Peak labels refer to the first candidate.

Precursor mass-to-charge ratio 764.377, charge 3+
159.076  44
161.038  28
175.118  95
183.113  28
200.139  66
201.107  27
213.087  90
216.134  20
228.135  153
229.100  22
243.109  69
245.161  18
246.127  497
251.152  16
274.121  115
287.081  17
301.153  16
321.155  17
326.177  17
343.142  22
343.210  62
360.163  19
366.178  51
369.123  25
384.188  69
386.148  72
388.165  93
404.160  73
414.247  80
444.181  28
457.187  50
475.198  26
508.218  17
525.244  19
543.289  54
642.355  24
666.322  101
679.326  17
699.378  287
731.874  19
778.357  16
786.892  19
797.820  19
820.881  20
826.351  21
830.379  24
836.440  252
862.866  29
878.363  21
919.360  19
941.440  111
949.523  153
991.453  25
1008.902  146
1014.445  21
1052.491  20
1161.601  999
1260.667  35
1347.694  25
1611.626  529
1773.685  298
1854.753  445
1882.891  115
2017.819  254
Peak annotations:
- 175.118: y1
- 343.210: y3
- 414.247: y4
- 543.289: y5
- 642.355: y6
- 699.378: y7
- 836.440: y8
- 949.523: y9
- 1161.601: y11
- 1260.667: y12
- 1347.694: y13
- 228.135: b2
- 388.165: b3
- 475.198: b4
- 830.379: b7
- 326.177: y3-17
- 786.892: y15-17^2
- 1052.491: y20-17^2
- 457.187: b4-18
- 1014.445: b9-17
- 200.139: a2
- 213.087: internal PD
- 243.109: internal NQ
- 251.152: internal IH
- 301.153: internal NSV
- 366.178: internal DIH
- 444.181: internal NQNS
Leading candidate: (cam)-LGC(cam)SLNQNSVPDIHGVEAPAR (0.70)
Observed mass: 2290.109 Da

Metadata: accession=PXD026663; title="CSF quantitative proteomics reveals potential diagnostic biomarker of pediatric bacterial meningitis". Biological source: Homo sapiens. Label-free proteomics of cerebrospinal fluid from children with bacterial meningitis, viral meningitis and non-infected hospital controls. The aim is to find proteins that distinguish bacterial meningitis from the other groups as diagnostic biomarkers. Experimental condition: material: cerebrospinal fluid. Protease used: trypsin. MS/MS acquired on Q Exactive. The peak lists were processed by MaxQuant, which moves fragments of known charge to their 1+ m/z.